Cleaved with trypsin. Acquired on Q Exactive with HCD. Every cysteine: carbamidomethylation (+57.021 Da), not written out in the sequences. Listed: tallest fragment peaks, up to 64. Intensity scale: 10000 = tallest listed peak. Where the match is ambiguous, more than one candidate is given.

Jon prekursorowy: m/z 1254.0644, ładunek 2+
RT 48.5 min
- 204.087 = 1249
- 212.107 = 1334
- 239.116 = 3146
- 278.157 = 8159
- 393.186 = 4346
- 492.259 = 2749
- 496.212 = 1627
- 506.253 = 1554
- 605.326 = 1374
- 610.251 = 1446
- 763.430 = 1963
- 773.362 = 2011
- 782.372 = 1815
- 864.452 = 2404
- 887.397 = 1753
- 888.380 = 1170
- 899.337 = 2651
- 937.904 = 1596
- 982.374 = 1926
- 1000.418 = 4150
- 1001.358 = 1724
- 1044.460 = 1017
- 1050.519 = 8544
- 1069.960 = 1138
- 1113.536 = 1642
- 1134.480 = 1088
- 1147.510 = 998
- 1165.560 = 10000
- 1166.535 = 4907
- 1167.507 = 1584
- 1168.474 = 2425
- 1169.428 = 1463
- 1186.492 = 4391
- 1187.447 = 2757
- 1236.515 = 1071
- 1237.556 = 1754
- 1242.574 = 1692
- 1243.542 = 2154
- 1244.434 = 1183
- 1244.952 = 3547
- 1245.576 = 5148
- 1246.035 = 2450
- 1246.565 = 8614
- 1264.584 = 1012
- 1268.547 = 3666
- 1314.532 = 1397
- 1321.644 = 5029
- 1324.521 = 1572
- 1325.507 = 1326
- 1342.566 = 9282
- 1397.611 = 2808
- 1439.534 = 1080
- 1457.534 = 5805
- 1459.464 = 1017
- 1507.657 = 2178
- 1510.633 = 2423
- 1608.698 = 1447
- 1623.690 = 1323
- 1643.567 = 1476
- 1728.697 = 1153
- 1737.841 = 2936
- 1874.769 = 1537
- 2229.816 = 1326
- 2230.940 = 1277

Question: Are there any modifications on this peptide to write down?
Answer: The answer is yes: deamidation on N12.

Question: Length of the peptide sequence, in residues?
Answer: A total of 22 residues.

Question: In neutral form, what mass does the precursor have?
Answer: 2506.114 Da, where the mass equals 2 times (m/z − 1.00728).

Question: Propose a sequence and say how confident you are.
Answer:
1) HTQENCETWGVN(+0.98)GETGTLVDMK | high, 99%

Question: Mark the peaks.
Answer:
ion	m/z
b2	239.116
y2	278.157
y3	393.186
y4	492.259
b4	496.212
y5	605.326
b5	610.251
y8	864.452
b7	899.337
b8-18	982.374
y10	1050.519
y11-18	1147.510
y11	1165.560
b9-18	1168.474
b9-17	1169.428
y12	1264.584
y13	1321.644
b11-18	1324.521
b11-17	1325.507
b11	1342.566
y16	1737.841